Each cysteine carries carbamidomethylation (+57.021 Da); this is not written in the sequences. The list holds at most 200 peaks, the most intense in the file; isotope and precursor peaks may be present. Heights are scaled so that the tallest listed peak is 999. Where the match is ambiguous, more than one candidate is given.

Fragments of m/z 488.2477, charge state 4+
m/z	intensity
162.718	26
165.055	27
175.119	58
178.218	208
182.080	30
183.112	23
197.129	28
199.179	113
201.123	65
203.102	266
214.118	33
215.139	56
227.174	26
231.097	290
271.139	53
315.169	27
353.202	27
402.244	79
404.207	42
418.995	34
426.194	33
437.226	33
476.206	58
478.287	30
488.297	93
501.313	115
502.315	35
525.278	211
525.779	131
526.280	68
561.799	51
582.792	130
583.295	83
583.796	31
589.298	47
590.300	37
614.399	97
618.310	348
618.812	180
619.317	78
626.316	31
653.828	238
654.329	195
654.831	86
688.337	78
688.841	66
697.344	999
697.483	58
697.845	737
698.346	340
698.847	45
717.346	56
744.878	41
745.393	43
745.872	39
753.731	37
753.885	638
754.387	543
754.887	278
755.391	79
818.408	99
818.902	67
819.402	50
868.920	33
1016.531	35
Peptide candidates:
- GGVTEISAADK[GG]AEEFRR - 99%
Elemental formula: C81H132N26O30 | Calculated mass: 1948.9603 Da | Intensity explained: 81% | Cleavages seen: 11 of 16 | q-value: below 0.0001 | Source protein: Xaa-Pro aminopeptidase 1 (XPNPEP1, Q9NQW7) | Protein positions: 355-371 | Taxon: Homo sapiens | Neutral mass: 1948.962 Da | Order not fixed by the main ion series: G1-V3, A12-E14, F15-R16
Peak annotations: 175.119 y(1), 183.112 internal VT-H2O, 201.123 internal VT, 203.102 internal TE-CO, 214.118 b(3), 231.097 internal TE, 315.169 b(4), 404.207 y(6)^2, 426.194 b(5)-H2O, 478.287 y(3), 525.278 y(7)^2, 525.779 y(7)^2 M+1, 526.280 y(7)^2 M+2, 582.792 y(8)^2, 583.295 y(8)^2 M+1, 583.796 y(8)^2 M+2, 618.310 y(9)^2, 618.812 y(9)^2 M+1, 619.317 y(9)^2 M+2, 626.316 b(7)-H2O, 653.828 y(10)^2, 654.329 y(10)^2 M+1, 654.831 y(10)^2 M+2, 688.337 y(11)-H2O^2, 688.841 y(11)-H2O^2 M+1, 697.344 y(11)^2, 697.845 y(11)^2 M+1, 698.346 y(11)^2 M+2, 698.847 y(11)^2 M+3, 744.878 y(12)-H2O^2, 753.885 y(12)^2, 754.387 y(12)^2 M+1, 754.887 y(12)^2 M+2, 755.391 y(12)^2 M+3, 818.408 y(13)^2, 818.902 y(13)^2 M+1, 819.402 y(13)^2 M+2

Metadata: Biological source: Homo sapiens. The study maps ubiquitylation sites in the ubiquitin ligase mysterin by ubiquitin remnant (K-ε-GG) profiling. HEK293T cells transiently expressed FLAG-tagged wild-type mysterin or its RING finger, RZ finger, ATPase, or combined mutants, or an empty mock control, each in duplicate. Digestion of the proteins employed trypsin. Mass spectrometer Orbitrap Fusion Lumos, fragmentation HCD.